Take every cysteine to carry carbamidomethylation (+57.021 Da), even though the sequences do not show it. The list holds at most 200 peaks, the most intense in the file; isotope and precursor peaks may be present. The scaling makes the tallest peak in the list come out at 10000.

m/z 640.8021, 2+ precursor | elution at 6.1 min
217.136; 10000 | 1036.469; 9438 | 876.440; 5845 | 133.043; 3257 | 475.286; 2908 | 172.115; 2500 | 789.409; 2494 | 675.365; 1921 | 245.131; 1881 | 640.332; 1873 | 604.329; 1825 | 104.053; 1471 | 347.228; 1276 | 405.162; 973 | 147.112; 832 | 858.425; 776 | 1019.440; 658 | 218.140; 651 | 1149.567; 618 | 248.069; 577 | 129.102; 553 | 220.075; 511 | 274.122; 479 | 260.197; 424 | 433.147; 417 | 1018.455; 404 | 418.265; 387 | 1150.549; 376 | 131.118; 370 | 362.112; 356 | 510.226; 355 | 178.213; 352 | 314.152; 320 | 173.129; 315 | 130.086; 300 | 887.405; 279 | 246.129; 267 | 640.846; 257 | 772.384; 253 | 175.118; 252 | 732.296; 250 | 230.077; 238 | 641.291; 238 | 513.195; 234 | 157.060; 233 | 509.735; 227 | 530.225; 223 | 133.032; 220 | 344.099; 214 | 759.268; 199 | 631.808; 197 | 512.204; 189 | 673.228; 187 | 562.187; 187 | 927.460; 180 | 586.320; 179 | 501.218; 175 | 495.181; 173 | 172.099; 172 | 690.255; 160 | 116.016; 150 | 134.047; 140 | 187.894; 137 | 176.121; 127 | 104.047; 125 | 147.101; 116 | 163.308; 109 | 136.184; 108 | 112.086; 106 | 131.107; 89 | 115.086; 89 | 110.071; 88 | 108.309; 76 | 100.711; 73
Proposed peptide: MLCSNAEGASLK (99%)
Calculated mass: 1279.5901 Da
Mass error: -0.3 ppm
Matched intensity: 80%
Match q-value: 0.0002
Neutral mass: 1279.590 Da
Order not shown by the fragments: M1-L2
Matched peaks:
y1: 147.112
y2: 260.197
y3: 347.228
y4: 418.265
y5: 475.286
y6: 604.329
y7: 675.365
y8: 789.409
y9: 876.440
y10: 1036.469
b2: 245.131
b3: 405.162
y1-H2O: 129.102
y1-NH3: 130.086
y6-H2O: 586.320
y8-NH3: 772.384
y9-H2O: 858.425
y10-H2O: 1018.455
y10-NH3: 1019.440
y10-H2O²⁺: 509.735
y10-NH3²⁺: 510.226
a2: 217.136
int. CS-CO: 220.075
int. CS: 248.069
int. LC: 274.122
int. CSN-H2O: 344.099
int. CSN: 362.112
int. CSNA: 433.147
M immonium: 104.053
C(cam) immonium: 133.043
C(cam) immonium isotope: 134.047
a2 isotope: 218.140

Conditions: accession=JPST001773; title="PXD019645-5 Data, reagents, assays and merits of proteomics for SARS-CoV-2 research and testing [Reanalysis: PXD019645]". Digestion was done with trypsin. Instrument for these spectra: Orbitrap Fusion Lumos.